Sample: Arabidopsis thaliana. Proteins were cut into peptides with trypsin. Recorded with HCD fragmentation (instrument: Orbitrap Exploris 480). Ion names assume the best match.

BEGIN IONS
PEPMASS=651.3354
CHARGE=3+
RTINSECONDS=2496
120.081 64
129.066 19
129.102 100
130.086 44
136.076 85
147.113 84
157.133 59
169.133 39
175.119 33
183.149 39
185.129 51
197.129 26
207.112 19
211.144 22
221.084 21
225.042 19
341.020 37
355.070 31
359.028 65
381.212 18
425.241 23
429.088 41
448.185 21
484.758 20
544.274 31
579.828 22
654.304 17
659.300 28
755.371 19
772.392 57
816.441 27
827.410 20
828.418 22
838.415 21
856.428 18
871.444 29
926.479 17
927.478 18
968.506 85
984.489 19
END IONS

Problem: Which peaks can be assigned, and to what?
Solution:
- 129.10: y1-H2O
- 968.51: y8
- 136.08: Imm-Y
- 147.11: y1
- 120.08: Imm-F
- 157.13: a2
- 772.39: y6
- 185.13: b2
- 130.09: y1-NH3
- 169.13: internal PV-CO
- 544.27: y4
- 871.44: y7
- 659.30: y5
- 197.13: internal PV
- 425.24: internal PVID
- 838.42: b8-H2O
- 484.76: y8++
- 755.37: b7
- 984.49: b9
- 381.21: y3
- 856.43: b8

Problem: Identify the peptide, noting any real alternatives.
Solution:
1. LAAFHSQTQPVIDYYAK (prob. 0.99)

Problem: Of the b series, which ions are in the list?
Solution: b2, b7, b8 and b9.